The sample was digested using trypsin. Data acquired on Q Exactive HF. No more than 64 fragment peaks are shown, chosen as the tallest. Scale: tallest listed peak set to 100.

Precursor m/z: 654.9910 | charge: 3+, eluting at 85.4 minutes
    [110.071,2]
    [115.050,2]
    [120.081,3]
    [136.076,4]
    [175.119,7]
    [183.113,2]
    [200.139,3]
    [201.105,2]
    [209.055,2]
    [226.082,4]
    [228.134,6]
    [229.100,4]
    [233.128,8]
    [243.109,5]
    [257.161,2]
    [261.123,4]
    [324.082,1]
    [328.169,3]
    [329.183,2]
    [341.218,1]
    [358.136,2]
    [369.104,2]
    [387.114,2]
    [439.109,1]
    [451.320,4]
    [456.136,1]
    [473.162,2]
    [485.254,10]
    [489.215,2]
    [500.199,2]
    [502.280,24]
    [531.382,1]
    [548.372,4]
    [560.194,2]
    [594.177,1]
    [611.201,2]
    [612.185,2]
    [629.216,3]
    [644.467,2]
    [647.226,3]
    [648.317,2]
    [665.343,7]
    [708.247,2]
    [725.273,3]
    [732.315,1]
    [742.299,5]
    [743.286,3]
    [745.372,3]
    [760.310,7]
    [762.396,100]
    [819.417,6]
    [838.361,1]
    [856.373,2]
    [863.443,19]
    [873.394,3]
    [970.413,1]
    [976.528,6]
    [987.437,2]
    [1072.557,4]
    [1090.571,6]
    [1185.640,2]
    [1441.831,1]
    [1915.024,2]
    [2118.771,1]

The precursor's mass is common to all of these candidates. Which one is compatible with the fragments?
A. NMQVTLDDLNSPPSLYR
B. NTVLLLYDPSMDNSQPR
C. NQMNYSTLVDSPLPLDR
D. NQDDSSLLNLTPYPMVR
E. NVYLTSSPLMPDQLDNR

The answer is D, NQDDSSLLNLTPYPMVR.

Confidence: 0.99
Assignments: {"y1": 175.119, "y4": 502.280, "y5": 665.343, "y6": 762.396, "y7": 863.443, "y8": 976.528, "y9": 1090.571, "b2": 243.109, "b3": 358.136, "b4": 473.162, "b5": 560.194, "b6": 647.226, "b7": 760.310, "b8": 873.394, "b9": 987.437, "y2-NH3": 257.161, "y4-NH3": 485.254, "y5-NH3": 648.317, "y6-NH3": 745.372, "y9-H2O": 1072.557, "y10-H2O": 1185.640, "b2-NH3": 226.082, "b4-NH3": 456.136, "b6-H2O": 629.216, "b7-H2O": 742.299, "b7-NH3": 743.286, "b8-NH3": 856.373, "b9-NH3": 970.413, "a7": 732.315, "internal-LN-CO": 200.139, "internal-PM-CO": 201.105, "internal-LN": 228.134, "internal-PM": 229.100, "internal-PY-CO": 233.128, "internal-PY": 261.123, "internal-PMV": 328.169, "internal-NLT": 329.183, "internal-LLN": 341.218, "internal-PYPM": 489.215, "Imm-Y": 136.076}